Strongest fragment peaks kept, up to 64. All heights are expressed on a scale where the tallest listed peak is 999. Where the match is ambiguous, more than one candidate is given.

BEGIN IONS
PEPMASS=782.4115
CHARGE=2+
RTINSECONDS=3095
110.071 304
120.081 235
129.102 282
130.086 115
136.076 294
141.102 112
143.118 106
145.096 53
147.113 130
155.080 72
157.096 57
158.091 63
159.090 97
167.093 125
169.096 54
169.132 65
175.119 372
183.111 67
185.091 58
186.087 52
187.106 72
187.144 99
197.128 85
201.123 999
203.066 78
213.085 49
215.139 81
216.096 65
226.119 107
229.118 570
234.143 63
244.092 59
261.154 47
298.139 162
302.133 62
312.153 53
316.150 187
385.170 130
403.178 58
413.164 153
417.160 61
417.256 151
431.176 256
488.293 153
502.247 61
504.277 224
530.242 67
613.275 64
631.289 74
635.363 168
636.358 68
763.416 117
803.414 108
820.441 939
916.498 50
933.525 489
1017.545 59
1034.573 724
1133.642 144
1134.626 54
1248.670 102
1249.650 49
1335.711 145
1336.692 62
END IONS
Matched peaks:
ion	m/z
y1 +R	175.119
y3 +GK[+57.0215]	417.256
y4 +A	488.293
y5 +F	635.363
y6 +Q	763.416
y7 +G	820.441
y8 +L	933.525
y9 +T	1034.573
y10 +V	1133.642
y11 +D	1248.670
y12 +S	1335.711
b2 +DL	229.118
b3 +S	316.150
b4 +D	431.176
b5 +V	530.242
b6 +T	631.289
y1-NH3	158.091
y7-NH3	803.414
y8-NH3	916.498
y9-NH3	1017.545
b3-H2O	298.139
b4-H2O	413.164
b6-H2O	613.275
a2	201.123
a5	502.247
internal GQ	186.087
internal TL-CO	187.144
internal TL-H2O	197.128
internal SD	203.066
internal TL	215.139
internal SDV	302.133
imm. F	120.081
Candidates, best first: {"DLSDVTLGQFAGK[+57.0215]R": "favoured"}
Neutral mass: 1562.808 Da

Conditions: The sample derives from Escherichia coli. Digested with trypsin. MS/MS on Q Exactive, fragmentation by HCD.